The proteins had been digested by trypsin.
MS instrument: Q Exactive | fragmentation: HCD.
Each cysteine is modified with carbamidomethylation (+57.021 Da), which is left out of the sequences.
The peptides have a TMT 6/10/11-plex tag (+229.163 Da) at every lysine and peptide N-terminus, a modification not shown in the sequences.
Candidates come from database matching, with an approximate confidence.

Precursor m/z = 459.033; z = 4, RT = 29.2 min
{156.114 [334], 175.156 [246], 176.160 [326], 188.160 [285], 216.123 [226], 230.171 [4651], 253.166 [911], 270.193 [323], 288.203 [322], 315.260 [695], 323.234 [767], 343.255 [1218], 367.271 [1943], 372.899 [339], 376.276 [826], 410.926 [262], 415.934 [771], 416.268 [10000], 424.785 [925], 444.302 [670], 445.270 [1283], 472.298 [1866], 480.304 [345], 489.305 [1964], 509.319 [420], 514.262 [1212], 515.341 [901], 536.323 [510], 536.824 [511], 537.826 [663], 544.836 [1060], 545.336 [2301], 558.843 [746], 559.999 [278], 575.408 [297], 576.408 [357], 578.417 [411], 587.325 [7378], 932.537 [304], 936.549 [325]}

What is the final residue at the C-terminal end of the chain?
Lysine, K.

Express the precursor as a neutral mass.
Result 1832.103 Da; calc: (m/z − 1.00728) × 4.

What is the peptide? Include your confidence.
LEDIREDKK (99%)

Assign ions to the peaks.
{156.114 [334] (unassigned), 175.156 [246] (unassigned), 176.160 [326] (unassigned), 188.160 [285] (unassigned), 216.123 [226] (unassigned), 230.171 [4651] (whole tag), 253.166 [911] (unassigned), 270.193 [323] (internal IR), 288.203 [322] (unassigned), 315.260 [695] (a1), 323.234 [767] (unassigned), 343.255 [1218] (b1), 367.271 [1943] (y2++), 372.899 [339] (unassigned), 376.276 [826] (y1), 410.926 [262] (unassigned), 415.934 [771] (unassigned), 416.268 [10000] (y6+++), 424.785 [925] (y3++), 444.302 [670] (a2), 445.270 [1283] (unassigned), 472.298 [1866] (b2), 480.304 [345] (y4-H2O++), 489.305 [1964] (y4++), 509.319 [420] (unassigned), 514.262 [1212] (internal EDIR), 515.341 [901] (unassigned), 536.323 [510] (unassigned), 536.824 [511] (unassigned), 537.826 [663] (unassigned), 544.836 [1060] (unassigned), 545.336 [2301] (unassigned), 558.843 [746] (y5-NH3++), 559.999 [278] (unassigned), 575.408 [297] (unassigned), 576.408 [357] (unassigned), 578.417 [411] (unassigned), 587.325 [7378] (b3), 932.537 [304] (unassigned), 936.549 [325] (unassigned)}

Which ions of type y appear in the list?
y1, y2, y3, y4 and y6.

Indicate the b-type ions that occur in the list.
b1, b2 and b3.

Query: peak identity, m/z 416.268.
m/z: 416.268 | Ion: y6+++ | Description: the last 6 residues (IREDKK), charge 3+

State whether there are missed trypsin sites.
The missed-cleavage count is 2, with no cut after R5 and K8.